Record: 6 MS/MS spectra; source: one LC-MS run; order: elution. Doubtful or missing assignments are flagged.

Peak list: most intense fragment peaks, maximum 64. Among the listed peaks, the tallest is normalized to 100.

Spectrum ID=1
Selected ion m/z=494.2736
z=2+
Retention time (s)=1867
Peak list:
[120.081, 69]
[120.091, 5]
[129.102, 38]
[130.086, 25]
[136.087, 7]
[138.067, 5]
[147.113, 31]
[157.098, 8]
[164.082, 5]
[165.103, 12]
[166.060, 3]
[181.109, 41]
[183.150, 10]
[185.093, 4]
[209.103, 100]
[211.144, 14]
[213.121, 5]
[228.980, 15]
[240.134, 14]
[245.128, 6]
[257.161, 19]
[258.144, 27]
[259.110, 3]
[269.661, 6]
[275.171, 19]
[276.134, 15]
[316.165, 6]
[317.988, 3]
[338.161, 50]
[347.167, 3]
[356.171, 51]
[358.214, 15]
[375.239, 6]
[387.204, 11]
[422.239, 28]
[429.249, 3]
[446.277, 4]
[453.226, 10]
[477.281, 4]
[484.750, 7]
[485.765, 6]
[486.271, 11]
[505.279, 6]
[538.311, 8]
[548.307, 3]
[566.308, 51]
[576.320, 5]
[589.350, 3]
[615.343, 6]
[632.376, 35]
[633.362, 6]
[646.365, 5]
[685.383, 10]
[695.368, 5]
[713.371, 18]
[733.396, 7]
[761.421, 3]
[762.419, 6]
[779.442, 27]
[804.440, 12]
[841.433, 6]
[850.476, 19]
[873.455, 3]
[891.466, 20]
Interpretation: HAFPIFQK (prob. 99%)
Formula: C49H70N12O10
Mass error: -1.2 ppm
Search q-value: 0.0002
Order not fixed by the main ion series: none
Interpreted peaks:
- y1, 147.113
- y2, 275.171
- y3, 422.239
- y5, 632.376
- y6, 779.442
- y7, 850.476
- b2, 209.103
- b3, 356.171
- b4, 453.226
- b5, 566.308
- b6, 713.371
- b7, 841.433
- y1-H2O, 129.102
- y1-NH3, 130.086
- y2-H2O, 257.161
- y2-NH3, 258.144
- y5-NH3, 615.343
- y6-NH3, 762.419
- b3-H2O, 338.161
- b6-H2O, 695.368
- a2, 181.109
- a5, 538.311
- a6, 685.383
- prec-NH3 2+, 485.765
- internal-PI-CO, 183.150
- internal-PI, 211.144
- internal-FP, 245.128
- internal-FQ, 276.134
- internal-AFP, 316.165
- internal-FPI, 358.214
- internal-AFPI, 429.249
- internal-PIFQ, 486.271
- internal-FPIF, 505.279
- Imm-F, 120.081

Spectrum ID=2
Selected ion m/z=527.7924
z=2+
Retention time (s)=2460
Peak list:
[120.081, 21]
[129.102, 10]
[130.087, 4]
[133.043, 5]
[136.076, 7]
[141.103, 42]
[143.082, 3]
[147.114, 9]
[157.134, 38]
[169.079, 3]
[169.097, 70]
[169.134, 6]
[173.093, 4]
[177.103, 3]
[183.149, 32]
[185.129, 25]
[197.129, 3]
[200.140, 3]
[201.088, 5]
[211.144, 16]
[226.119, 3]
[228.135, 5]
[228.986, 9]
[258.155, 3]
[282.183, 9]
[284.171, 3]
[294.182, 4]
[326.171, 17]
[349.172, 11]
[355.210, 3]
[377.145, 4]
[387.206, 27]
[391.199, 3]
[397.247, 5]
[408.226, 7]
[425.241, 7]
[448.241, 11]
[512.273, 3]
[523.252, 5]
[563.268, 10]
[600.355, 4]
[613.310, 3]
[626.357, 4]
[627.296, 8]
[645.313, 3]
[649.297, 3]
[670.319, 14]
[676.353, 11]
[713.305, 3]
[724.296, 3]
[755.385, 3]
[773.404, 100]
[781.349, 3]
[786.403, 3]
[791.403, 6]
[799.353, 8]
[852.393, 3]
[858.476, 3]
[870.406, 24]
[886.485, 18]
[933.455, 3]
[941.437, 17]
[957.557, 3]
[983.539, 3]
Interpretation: APLPLDVSDK (prob. 99%)
Formula: C47H79N11O16
Mass error: -0.4 ppm
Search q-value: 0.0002
Order not fixed by the main ion series: S8-D9
Interpreted peaks:
- y1, 147.114
- y3, 349.172
- y4, 448.241
- y5, 563.268
- y6, 676.353
- y7, 773.404
- y7 2+, 387.206
- y8, 886.485
- y9, 983.539
- b2, 169.097
- b3, 282.183
- y1-H2O, 129.102
- y1-NH3, 130.087
- a2, 141.103
- internal-PL-CO, 183.149
- internal-PL, 211.144
- internal-PLD, 326.171
- internal-PLDV, 425.241
- internal-PLDVS, 512.273
- internal-PLDVSD, 627.296

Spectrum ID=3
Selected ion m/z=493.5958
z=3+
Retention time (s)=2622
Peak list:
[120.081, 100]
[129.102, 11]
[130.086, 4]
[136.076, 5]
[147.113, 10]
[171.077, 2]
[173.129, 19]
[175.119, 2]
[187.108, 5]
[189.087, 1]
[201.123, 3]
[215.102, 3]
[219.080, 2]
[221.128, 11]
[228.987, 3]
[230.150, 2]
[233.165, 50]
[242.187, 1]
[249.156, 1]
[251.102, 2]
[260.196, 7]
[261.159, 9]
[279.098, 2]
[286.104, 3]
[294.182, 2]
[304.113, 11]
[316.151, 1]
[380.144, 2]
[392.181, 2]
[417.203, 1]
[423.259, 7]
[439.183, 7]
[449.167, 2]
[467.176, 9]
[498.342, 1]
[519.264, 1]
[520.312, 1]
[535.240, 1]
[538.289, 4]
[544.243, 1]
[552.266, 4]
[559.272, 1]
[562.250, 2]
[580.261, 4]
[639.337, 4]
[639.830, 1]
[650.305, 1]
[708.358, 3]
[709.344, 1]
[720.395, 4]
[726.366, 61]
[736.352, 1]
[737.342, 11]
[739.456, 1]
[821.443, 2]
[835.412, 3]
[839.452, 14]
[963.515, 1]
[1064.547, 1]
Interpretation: SIDVTKDPTEVFK (prob. 99%)
Formula: C66H107N15O23
Mass error: -0.6 ppm
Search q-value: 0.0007
Order not fixed by the main ion series: S1-I2, P8-V11
Interpreted peaks:
- y1, 147.113
- y2, 294.182
- y6, 720.395
- y7, 835.412
- y8, 963.515
- y9, 1064.547
- y11 2+, 639.830
- b2, 201.123
- b3, 316.151
- y1-H2O, 129.102
- y1-NH3, 130.086
- a2, 173.129
- Imm-F, 120.081

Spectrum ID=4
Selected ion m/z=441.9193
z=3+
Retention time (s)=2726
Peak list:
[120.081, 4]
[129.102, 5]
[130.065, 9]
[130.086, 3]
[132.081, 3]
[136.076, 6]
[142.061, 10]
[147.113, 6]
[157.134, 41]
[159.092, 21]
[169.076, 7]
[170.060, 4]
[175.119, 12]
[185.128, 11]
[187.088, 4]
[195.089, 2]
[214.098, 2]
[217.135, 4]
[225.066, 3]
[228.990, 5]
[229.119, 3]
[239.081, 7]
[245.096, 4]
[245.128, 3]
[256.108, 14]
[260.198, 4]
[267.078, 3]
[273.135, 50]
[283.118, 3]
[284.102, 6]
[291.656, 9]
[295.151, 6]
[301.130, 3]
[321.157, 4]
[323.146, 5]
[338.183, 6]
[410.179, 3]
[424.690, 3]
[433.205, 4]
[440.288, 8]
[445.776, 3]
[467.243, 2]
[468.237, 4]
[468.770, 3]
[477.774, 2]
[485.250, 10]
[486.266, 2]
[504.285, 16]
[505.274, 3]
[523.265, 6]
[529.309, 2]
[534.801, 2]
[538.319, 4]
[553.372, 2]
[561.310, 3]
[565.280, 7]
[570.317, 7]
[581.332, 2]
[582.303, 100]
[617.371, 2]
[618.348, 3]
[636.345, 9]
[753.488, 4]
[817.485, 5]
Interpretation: ALAGGHSLIPM[Oxidation]LK (prob. 99%)
Formula: C59H102N16O16S
Mass error: -1.5 ppm
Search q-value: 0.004
Order not fixed by the main ion series: A1-L2, S7-L8, P10-M11
Interpreted peaks:
- y1, 147.113
- y2, 260.198
- y4, 504.285
- y5, 617.371
- y7, 817.485
- y8 2+, 477.774
- y10 2+, 534.801
- y11 2+, 570.317
- b2, 185.128
- y1-H2O, 129.102
- y1-NH3, 130.086
- y4-CH4SO, 440.288
- y5-CH4SO, 553.372
- y7-CH4SO, 753.488
- y8-CH4SO 2+, 445.776
- y8-H2O 2+, 468.770
- y11-CH4SO 2+, 538.319
- y11-H2O 2+, 561.310
- y12-NH3 2+, 618.348
- a2, 157.134
- internal-AGGH, 323.146
- internal-HSL, 338.183

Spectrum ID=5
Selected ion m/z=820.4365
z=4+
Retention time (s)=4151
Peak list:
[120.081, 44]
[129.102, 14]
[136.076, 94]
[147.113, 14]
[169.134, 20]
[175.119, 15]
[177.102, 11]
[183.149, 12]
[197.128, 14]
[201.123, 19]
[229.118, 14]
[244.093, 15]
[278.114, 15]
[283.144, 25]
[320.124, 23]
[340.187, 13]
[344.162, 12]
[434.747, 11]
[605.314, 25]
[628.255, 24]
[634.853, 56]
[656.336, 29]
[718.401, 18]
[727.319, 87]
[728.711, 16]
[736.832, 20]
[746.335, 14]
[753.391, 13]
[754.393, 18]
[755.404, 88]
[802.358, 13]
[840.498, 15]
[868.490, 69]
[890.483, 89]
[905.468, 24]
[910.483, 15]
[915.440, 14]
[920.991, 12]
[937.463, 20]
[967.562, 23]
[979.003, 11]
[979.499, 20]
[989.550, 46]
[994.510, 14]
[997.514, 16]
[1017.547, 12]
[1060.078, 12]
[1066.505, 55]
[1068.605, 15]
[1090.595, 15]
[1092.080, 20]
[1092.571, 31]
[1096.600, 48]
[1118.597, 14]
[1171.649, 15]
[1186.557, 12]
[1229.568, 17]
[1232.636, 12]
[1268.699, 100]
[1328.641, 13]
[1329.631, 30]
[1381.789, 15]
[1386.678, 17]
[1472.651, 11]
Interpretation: REEIAGVIVEPVM[Oxidation]GNMGVIPPEKDFLPGLR (prob. 45%) / REEIAGVIVEPVMGNM[Oxidation]GVIPPEKDFLPGLR (prob. 40%)
Interpreted peaks under the best match:
- y1, 175.119
- y10, 1171.649
- y11, 1268.699
- y11 2+, 634.853
- y12, 1381.789
- y20 2+, 1092.080
- b6, 656.336
- b7, 755.404
- b8, 868.490
- b8 2+, 434.747
- b9, 967.562
- b10, 1096.600
- y20-CH4SO 2+, 1060.078
- b19-NH3 2+, 997.514
- a8, 840.498
- a10, 1068.605
- internal-PVM[Oxidation], 344.162
- Imm-F, 120.081

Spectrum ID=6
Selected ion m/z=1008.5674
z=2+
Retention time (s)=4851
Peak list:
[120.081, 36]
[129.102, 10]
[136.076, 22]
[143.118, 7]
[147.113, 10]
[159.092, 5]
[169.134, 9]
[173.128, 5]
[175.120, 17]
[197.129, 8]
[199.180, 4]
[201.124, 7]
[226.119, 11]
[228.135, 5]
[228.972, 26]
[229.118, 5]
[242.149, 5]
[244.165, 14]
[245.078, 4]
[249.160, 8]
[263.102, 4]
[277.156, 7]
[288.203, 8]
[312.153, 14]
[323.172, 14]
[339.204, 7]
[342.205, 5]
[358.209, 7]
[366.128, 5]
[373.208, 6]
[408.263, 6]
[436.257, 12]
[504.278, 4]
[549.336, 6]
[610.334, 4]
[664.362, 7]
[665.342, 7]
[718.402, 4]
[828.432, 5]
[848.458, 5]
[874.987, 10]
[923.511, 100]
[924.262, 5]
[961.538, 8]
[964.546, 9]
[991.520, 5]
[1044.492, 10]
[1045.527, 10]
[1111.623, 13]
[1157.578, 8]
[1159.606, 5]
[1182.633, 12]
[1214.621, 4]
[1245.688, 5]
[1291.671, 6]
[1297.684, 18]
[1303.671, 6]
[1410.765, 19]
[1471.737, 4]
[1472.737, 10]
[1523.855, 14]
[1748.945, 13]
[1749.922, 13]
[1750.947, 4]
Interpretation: GIPPQIIDAFFVTLSEIR (prob. 90%)
Formula: C95H150N22O26
Mass error: +5.5 ppm
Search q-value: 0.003
Order not fixed by the main ion series: G1-I2, P4-Q5, D8-A9, F11-V12, T13-L14, S15-E16
Interpreted peaks:
- y1, 175.120
- y2, 288.203
- y4, 504.278
- y6, 718.402
- y8, 964.546
- y9, 1111.623
- y11, 1297.684
- y12, 1410.765
- y13, 1523.855
- y15, 1748.945
- y15 2+, 874.987
- y16 2+, 923.511
- a2, 143.118
- internal-VT-CO, 173.128
- internal-VT, 201.124
- internal-PQ, 226.119
- internal-ID, 229.118
- internal-QI, 242.149
- internal-PPQ, 323.172
- internal-PQI, 339.204
- internal-IID, 342.205
- internal-IPPQ, 436.257
- Imm-F, 120.081

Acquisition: Experimental condition: organism: Metallosphaera javensis and Candidatus Micrarchaeota ARM-1; material: whole cells; treatment: co-culture with symbiont ARM-1. Digestion was done with trypsin. Instrument: Orbitrap Exploris 480, HCD.